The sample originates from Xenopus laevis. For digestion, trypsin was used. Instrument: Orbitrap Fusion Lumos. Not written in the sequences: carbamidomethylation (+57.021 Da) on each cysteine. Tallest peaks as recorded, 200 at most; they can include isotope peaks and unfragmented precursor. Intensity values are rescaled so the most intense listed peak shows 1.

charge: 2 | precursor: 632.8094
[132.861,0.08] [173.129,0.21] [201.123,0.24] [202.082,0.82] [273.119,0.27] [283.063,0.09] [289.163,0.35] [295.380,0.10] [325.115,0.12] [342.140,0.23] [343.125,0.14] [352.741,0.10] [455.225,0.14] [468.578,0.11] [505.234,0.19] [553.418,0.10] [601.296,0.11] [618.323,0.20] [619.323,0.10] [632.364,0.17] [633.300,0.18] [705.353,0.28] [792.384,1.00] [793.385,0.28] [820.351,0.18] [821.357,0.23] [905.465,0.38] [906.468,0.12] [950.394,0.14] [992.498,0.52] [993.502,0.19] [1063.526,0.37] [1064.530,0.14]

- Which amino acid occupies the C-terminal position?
  Arginine (R)

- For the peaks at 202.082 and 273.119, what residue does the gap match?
  The match is alanine (A): gap 71.037, residue mass 71.037.

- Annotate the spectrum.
  - SL-CO internal, 173.129
- SL internal, 201.123
- b2, 202.082
- b3, 273.119
- y2, 289.163
- b4-H2O, 342.140
- b4-NH3, 343.125
- b5-H2O, 455.225
- y4, 505.234
- y5-NH3, 601.296
- y5, 618.323
- y5 M+1, 619.323
- y6, 705.353
- y7, 792.384
- y7 M+1, 793.385
- y8, 905.465
- y8 M+1, 906.468
- y9, 992.498
- y9 M+1, 993.502
- y10, 1063.526
- y10 M+1, 1064.530

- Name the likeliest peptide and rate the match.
  SNASLSSLTDNR (prob. 0.99)

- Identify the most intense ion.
  Identity of m/z 792.384: y7 - the last 7 residues (SSLTDNR), charge 1+.

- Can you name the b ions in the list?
  b2 and b3.

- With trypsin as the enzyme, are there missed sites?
  Zero missed sites.

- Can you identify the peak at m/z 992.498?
  mz=992.498; ion=y9; description=the last 9 residues (SLSSLTDNR), charge 1+